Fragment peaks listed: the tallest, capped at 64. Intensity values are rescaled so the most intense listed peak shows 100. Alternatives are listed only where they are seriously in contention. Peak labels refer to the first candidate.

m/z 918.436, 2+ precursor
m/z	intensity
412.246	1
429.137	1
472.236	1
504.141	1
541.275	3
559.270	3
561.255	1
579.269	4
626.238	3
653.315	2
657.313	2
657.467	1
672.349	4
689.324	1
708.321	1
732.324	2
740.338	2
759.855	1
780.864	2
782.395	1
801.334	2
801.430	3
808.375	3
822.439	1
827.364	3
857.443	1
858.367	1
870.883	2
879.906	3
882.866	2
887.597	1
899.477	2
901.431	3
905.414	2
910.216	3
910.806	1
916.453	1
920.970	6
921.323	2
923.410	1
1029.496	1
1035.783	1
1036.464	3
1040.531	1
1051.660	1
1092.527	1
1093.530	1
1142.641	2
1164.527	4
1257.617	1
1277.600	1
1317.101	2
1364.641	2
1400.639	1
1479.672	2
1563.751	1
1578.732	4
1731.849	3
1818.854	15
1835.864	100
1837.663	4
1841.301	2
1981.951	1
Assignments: 579.27 is y5, 808.38 is y7, 1036.46 is y9, 1164.53 is y10, 1277.60 is y11, 1364.64 is y12, 1479.67 is y13, 740.34 is y13^2+, 1578.73 is y14, 472.24 is b5, 559.27 is b6, 672.35 is b7, 1257.62 is b12, 561.26 is y5-H2O, 689.32 is y6-H2O, 905.41 is y8-NH3, 780.86 is y14-H2O^2+, 1731.85 is y16-NH3, 782.40 is b8-H2O, 1835.86 is parent
Matches:
#1 SGLVDSLQNNTQTDSTR: firm, 99%
Mods: none | Chemical formula: C72H122N24O32 | Theoretical neutral mass: 1834.8657 Da | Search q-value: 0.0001 | Protein match: DUF1690-domain-containing protein (PDIGIT_LOCUS12693, A0A9W4UMP8) | Residues: 27-43 | Taxon: Periconia digitata | Peptide ends: one end was not made by the enzyme | Order not fixed by the main ion series: S1-L3, T11-Q12, T13-R17

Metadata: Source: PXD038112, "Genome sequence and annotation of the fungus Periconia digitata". Sample source (organism): Periconia digitata. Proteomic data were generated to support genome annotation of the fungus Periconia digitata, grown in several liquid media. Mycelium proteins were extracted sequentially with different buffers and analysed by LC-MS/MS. Conditions of this sample: strain: Y3 (CNCM I-4278); material: mycelium. For digestion, trypsin was used. Note that the instrument was timsTOF Pro.